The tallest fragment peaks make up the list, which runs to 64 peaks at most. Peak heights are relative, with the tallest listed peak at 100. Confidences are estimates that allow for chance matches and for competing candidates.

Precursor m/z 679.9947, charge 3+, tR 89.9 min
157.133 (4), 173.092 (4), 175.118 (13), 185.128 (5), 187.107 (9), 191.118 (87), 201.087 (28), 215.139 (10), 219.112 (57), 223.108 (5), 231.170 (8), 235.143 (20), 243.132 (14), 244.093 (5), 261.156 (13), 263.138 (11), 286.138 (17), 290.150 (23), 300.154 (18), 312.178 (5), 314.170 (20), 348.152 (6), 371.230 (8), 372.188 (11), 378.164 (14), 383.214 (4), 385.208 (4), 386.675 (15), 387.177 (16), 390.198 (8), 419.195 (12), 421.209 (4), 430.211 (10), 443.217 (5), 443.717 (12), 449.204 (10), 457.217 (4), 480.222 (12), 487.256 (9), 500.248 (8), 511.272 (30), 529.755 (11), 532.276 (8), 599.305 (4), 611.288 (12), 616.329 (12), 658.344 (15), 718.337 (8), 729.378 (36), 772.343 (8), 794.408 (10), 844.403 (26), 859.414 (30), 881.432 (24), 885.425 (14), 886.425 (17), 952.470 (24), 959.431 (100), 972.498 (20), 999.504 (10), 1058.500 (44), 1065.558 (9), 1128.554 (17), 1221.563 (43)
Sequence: AFAELADVYVN(deam)DAFGAAHR
Certainty: 0.99
Lower-ranked matches: -
Formula: C92H132N24O29
Explained intensity: 68%
Protein match: Phosphoglycerate kinase (pgk, P40924)
Taxon: Bacillus subtilis
Measured neutral mass: 2036.962 Da
Residues whose order the peaks leave open: A1-F2, A6-D7, G15-A16
Identified fragments: 175.118 is y1+, 312.178 is y2+, 383.214 is y3+, 511.272 is y5+, 658.344 is y6+, 729.378 is y7+, 844.403 is y8+, 959.431 is y9+, 480.222 is y9++, 1058.500 is y10+, 529.755 is y10++, 1221.563 is y11+, 611.288 is y11++, 219.112 is b2+, 290.150 is b3+, 419.195 is b4+, 532.276 is b5+, 718.337 is b7+, 191.118 is a2+, 157.133 is int(LA-CO), 173.092 is int(AE-CO), 185.128 is int(LA), 201.087 is int(AE), 215.139 is int(EL-CO), 235.143 is int(VY-CO), 243.132 is int(EL), 263.138 is int(VY), 286.138 is int(ADV), 300.154 is int(LAD), 314.170 is int(AEL), 348.152 is int(FAE), 378.164 is int(DVY), 385.208 is int(AELA), 449.204 is int(ADVY)

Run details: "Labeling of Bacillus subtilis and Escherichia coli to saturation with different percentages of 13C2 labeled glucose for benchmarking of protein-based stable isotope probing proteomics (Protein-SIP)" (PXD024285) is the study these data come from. Organisms in this study: Escherichia coli and Bacillus subtilis subsp. subtilis 6051-HGW. Conditions of this sample: strain: ATCC 6051; material: cells; medium: Bacillus minimal medium with glucose; treatment: glucose-2-13C labeling; dose: 0% 13C2 glucose (natural abundance). Enzyme used for proteolysis: trypsin. MS2 spectra: HCD, acquired on Q Exactive Plus.